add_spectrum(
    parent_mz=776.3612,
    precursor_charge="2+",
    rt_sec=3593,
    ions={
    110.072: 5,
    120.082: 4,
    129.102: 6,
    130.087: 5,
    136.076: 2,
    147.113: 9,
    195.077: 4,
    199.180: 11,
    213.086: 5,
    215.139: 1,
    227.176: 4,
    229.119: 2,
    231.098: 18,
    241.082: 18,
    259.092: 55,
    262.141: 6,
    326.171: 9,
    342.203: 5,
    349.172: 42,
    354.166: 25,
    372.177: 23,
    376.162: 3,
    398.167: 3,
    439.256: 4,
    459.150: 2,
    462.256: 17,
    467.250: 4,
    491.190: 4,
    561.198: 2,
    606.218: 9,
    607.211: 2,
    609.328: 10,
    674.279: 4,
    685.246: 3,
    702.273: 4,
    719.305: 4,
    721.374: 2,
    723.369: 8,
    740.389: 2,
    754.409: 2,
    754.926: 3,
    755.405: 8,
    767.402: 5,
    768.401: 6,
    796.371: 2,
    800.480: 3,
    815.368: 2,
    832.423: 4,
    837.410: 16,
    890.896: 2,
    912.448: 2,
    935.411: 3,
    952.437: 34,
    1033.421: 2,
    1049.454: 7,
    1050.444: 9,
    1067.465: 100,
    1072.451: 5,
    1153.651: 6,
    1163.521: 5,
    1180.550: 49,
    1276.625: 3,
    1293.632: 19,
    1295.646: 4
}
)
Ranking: {"EELLDDNNFISDK": "very high"}
Mods: none; Theoretical neutral mass: 1550.7100 Da; Error: -1.4 ppm; Explained intensity: 82%; Cleavages seen: 11 of 12; Protein match: Zinc finger protein 644 (ZNF644, Q9H582); Measured neutral mass: 1550.708 Da
Marked peaks: 147.113: y1 | 262.141: y2 | 349.172: y3 | 462.256: y4 | 609.328: y5 | 723.369: y6 | 837.410: y7 | 952.437: y8 | 1067.465: y9 | 1180.550: y10 | 1293.632: y11 | 259.092: b2 | 372.177: b3 | 129.102: y1-H2O | 130.087: y1-NH3 | 935.411: y8-NH3 | 1049.454: y9-H2O | 1050.444: y9-NH3 | 1163.521: y10-NH3 | 241.082: b2-H2O | 354.166: b3-H2O | 467.250: b4-H2O | 1072.451: b9-H2O | 231.098: a2 | 199.180: int(LL-CO) | 227.176: int(LL) | 229.119: int(LD) | 342.203: int(LLD) | 376.162: int(NNF) | 459.150: int(DDNN) | 491.190: int(DNNF) | 120.082: imm(F)

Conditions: The sample was sourced from Homo sapiens. Recorded for this sample: strain: U2OS; treatment: hydroxyurea; time: 24 h; extract: His10-SUMO-2 conjugate purification (denaturing). Protease: trypsin. The data were collected using HCD fragmentation.